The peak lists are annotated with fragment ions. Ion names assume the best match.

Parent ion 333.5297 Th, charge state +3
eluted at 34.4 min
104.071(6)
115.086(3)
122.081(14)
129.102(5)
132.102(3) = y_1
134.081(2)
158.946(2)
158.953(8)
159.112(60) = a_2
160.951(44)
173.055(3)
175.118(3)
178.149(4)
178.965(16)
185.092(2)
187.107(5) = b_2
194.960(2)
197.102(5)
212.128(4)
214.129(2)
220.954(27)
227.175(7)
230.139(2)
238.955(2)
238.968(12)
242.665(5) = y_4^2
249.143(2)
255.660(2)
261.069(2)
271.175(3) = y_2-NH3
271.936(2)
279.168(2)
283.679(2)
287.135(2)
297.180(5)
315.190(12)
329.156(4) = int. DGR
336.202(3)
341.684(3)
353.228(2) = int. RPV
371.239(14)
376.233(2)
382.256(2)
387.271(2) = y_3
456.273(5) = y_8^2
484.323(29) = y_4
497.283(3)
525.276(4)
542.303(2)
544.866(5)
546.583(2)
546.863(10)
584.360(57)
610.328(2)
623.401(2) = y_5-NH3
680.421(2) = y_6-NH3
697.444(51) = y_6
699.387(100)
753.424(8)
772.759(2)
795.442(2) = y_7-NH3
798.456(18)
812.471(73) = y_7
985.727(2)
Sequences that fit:
1. SVDGRPVRL - 0.99
Mods: none
Elemental formula: C42H75N15O13
Precursor mass error: +0.4 ppm
Explained intensity: 36%
Bond coverage: 6 of 8
Organism: Homo sapiens
Measured neutral mass: 997.567 Da

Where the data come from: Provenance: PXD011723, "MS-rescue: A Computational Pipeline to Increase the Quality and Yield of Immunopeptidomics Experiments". The sample was prepared from Homo sapiens. Recorded for this sample: strain: Jurkat; material: cells; health: T-cell acute lymphoblastic leukemia; treatment: lysis with Triton X-100; dose: 0.113% (w/v); detergent concentration: high relative to critical micelle concentration; extract: HLA class I immunoprecipitation (W6/32); fraction: pooled odd fractions. The peptides were analyzed without enzymatic digestion. MS used: Orbitrap Fusion Lumos.